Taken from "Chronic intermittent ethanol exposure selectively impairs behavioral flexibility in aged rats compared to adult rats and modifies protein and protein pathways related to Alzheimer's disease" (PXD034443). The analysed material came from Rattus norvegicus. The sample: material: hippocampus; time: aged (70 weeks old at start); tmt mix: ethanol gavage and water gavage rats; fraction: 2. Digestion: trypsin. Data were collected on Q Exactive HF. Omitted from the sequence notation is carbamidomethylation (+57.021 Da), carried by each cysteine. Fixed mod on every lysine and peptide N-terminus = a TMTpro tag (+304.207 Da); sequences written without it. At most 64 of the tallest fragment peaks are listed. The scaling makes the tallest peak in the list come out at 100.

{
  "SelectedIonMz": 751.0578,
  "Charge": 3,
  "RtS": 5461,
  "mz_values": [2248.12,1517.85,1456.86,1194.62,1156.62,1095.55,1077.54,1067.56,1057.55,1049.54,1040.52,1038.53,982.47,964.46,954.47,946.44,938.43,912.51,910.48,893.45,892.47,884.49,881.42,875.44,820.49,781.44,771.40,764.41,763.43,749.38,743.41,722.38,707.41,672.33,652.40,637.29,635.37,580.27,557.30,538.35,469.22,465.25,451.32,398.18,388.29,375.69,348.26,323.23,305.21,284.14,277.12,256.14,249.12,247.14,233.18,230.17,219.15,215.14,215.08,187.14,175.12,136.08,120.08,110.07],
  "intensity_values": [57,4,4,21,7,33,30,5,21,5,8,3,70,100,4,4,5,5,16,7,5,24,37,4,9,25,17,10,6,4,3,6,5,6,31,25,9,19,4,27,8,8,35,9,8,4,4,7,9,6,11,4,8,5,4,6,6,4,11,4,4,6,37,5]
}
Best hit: CN[+0.9840]GLMTIVFEENSK, 0.99
Elemental formula: C85[13C]14H161N19[15N]4O31S2 | Monoisotopic mass: 2250.1521 Da | Error: -0.3 ppm | Cleavages seen: 12 of 13 | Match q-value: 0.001 | Precursor neutral mass: 2250.152 Da
Peaks accounted for:
451.32,y1
538.35,y2
652.40,y3
781.44,y4
910.48,y5
1057.55,y6
1156.62,y7
465.25,b1
580.27,b2
637.29,b3
881.42,b5
982.47,b6
1095.55,b7
1194.62,b8
635.37,y3-NH3
763.43,y4-H2O
764.41,y4-NH3
892.47,y5-H2O
893.45,y5-NH3
1040.52,y6-NH3
964.46,b6-H2O
1077.54,b7-H2O
954.47,a6
1067.56,a7
187.14,TI-CO internal
215.14,TI internal
219.15,VF-CO internal
247.14,VF internal
249.12,FE-CO internal
277.12,FE internal
120.08,imm F
305.21,whole tag